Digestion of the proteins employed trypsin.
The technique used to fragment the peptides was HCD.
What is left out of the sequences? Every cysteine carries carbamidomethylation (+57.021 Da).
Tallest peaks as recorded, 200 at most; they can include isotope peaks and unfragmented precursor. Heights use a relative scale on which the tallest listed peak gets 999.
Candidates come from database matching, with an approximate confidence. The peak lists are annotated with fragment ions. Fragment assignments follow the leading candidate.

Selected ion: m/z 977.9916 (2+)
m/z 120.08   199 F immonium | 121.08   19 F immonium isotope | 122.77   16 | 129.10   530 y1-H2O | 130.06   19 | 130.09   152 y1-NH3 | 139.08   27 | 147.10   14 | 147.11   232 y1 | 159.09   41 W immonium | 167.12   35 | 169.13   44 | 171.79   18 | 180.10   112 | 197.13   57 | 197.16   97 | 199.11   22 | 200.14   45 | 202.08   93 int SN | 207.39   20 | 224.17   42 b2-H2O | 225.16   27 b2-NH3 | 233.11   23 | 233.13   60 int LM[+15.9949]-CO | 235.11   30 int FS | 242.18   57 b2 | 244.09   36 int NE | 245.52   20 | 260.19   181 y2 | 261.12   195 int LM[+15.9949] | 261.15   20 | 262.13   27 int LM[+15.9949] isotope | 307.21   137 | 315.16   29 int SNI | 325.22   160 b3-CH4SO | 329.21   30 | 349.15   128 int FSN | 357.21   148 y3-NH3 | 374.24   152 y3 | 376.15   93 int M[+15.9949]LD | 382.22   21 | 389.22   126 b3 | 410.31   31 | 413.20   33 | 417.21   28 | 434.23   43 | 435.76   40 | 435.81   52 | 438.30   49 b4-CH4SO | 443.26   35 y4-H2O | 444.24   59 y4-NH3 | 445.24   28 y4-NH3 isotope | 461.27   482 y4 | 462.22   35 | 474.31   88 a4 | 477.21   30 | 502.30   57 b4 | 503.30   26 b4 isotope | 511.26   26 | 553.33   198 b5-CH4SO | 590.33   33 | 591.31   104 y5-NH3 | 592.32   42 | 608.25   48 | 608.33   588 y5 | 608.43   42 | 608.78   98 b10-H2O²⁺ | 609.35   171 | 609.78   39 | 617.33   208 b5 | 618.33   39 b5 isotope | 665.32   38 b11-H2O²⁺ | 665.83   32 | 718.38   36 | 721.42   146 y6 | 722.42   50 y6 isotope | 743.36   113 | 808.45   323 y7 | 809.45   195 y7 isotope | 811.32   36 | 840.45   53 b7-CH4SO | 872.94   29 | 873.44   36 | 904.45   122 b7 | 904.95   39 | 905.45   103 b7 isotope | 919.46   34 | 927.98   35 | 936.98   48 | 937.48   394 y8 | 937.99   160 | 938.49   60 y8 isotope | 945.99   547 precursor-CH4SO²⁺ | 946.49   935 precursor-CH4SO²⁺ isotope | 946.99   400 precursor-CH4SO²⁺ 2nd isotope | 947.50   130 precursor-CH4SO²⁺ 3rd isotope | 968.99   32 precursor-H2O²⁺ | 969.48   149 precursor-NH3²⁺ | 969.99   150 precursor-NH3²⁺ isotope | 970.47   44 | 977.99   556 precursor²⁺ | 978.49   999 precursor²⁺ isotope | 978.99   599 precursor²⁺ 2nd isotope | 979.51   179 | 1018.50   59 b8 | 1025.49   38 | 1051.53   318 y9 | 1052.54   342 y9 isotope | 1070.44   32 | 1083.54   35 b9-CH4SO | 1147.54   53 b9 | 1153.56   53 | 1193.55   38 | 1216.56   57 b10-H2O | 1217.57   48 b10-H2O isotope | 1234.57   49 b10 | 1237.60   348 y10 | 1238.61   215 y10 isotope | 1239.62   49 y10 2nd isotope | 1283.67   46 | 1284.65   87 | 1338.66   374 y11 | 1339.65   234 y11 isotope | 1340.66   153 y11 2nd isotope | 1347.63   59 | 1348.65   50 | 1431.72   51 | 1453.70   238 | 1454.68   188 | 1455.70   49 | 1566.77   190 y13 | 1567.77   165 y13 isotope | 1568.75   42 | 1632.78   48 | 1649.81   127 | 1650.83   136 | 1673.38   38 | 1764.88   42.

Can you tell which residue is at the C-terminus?
Lysine, written K.

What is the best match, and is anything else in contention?
KLM[+15.9949]LDTWNESIFSNIK
Certainty: firm, 99%

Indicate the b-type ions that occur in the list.
b2, b3, b4, b5, b7, b8, b9 and b10.

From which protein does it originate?
Cullin-5 (CUL5, Q93034), residues 137 to 152.